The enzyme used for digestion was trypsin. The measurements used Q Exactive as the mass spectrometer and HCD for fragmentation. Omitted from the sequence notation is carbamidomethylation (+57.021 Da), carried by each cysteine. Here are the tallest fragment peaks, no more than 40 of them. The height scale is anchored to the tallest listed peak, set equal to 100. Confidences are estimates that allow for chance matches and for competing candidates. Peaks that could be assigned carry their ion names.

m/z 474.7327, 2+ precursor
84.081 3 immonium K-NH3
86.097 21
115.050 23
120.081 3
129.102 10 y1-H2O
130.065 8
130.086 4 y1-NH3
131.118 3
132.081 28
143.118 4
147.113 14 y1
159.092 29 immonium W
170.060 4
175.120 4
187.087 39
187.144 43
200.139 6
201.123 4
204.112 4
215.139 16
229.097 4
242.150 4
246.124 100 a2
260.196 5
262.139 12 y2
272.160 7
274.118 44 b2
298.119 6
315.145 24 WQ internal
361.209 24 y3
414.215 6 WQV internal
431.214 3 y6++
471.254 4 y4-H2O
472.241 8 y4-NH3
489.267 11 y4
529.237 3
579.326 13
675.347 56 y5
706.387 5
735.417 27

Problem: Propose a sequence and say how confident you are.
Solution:
1) SWWQVDK (almost certain)

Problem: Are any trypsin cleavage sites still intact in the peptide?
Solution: Zero missed sites.